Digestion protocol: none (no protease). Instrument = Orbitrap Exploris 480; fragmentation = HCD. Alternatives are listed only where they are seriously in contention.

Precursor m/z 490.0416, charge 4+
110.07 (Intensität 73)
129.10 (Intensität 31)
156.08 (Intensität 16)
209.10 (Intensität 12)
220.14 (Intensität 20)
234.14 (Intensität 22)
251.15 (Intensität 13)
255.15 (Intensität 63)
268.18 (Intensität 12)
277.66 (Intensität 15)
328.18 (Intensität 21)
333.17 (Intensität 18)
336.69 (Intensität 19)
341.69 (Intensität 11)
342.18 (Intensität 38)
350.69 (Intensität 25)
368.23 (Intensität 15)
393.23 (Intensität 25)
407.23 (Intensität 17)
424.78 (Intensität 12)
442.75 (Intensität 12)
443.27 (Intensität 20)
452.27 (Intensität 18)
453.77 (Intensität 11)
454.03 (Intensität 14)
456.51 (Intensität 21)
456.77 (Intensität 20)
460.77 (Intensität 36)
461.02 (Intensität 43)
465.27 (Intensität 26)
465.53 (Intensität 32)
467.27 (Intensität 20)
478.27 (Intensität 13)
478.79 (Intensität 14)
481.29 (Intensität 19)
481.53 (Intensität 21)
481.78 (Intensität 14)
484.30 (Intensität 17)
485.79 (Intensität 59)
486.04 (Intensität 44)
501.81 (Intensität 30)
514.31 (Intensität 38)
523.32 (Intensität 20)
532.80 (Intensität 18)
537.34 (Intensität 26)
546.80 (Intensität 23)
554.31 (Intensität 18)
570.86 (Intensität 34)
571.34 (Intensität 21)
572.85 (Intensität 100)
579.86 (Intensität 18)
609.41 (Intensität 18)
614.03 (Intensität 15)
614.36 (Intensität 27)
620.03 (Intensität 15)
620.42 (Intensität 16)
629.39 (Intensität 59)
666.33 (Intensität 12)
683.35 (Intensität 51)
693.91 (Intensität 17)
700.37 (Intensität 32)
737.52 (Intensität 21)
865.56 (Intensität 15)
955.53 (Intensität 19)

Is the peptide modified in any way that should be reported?
No, nothing to report.

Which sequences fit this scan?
{"KRAQSELAAHQKKILHV": 0.99}

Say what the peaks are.
m/z 110.07: imm H
m/z 209.10: AH internal
m/z 234.14: b4-NH3²⁺
m/z 251.15: LH internal
m/z 255.15: y2
m/z 268.18: b2-NH3
m/z 277.66: b5-NH3²⁺
m/z 341.69: b6-H2O²⁺
m/z 342.18: b6-NH3²⁺
m/z 350.69: b6²⁺
m/z 368.23: y3
m/z 407.23: b7²⁺
m/z 424.78: y7-NH3²⁺
m/z 442.75: b8²⁺
m/z 467.27: b4-NH3
m/z 478.27: b9²⁺
m/z 484.30: b4
m/z 485.79: p-NH3⁴⁺
m/z 486.04: p-NH3⁴⁺ isotope
m/z 501.81: y8²⁺
m/z 537.34: y9²⁺
m/z 546.80: b10²⁺
m/z 554.31: b5-NH3
m/z 572.85: y10²⁺
m/z 609.41: y5
m/z 614.03: b16³⁺
m/z 614.36: b16³⁺ isotope
m/z 629.39: y11²⁺
m/z 683.35: b6-NH3
m/z 693.91: y12²⁺
m/z 700.37: b6
m/z 865.56: y7
m/z 955.53: b9

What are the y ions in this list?
y2, y3, y5, y7, y8, y9, y10, y11 and y12.

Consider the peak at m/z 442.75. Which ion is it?
The signal at m/z 442.75 corresponds to b8²⁺, namely the first 8 residues (KRAQSELA), charge 2+.

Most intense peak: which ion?
m/z 572.85 corresponds to y10²⁺, i.e. the last 10 residues (AAHQKKILHV), charge 2+.